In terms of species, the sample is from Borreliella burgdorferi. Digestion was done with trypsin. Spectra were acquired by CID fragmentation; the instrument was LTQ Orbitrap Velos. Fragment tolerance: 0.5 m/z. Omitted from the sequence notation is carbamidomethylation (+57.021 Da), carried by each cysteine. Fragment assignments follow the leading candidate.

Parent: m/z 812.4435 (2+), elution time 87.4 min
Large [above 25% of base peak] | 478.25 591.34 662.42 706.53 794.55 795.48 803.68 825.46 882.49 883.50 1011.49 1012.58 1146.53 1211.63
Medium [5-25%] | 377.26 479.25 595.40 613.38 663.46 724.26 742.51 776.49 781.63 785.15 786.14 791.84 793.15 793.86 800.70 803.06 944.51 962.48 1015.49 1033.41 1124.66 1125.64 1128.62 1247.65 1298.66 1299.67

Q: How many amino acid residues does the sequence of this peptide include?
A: 15 residues in total.

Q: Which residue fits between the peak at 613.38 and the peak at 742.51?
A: They sit 129.13 apart, and that matches glutamate (E) (residue mass 129.04).

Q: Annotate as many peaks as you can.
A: {"377.26": "y3+", "478.25": "y4+", "591.34": "y5+", "662.42": "y6+", "825.46": "y7+", "882.49": "y8+", "1011.49": "y9+", "1124.66": "y10+", "1211.63": "y11+", "1298.66": "y12+", "706.53": "y13++", "613.38": "b6+", "742.51": "b7+", "962.48": "b9+", "1146.53": "b11+", "1247.65": "b12+", "595.40": "b6-H2O+", "944.51": "b9-H2O+", "1015.49": "b10-H2O+", "1128.62": "b11-H2O+", "803.68": "prec-H2O++", "479.25": "y4+ 13C", "663.46": "y6+ 13C", "883.50": "y8+ 13C", "1012.58": "y9+ 13C", "1125.64": "y10+ 13C", "1299.67": "y12+ 13C"}

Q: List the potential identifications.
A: VLLSSIEGYAITAMR
Posterior probability: 0.99

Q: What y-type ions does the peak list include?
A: y3, y4, y5, y6, y7, y8, y9, y10, y11, y12 and y13.

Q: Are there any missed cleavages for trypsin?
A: No missed cleavages.

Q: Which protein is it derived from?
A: DNA-directed RNA polymerase subunit alpha (rpoA, O51455), residues 50 to 64.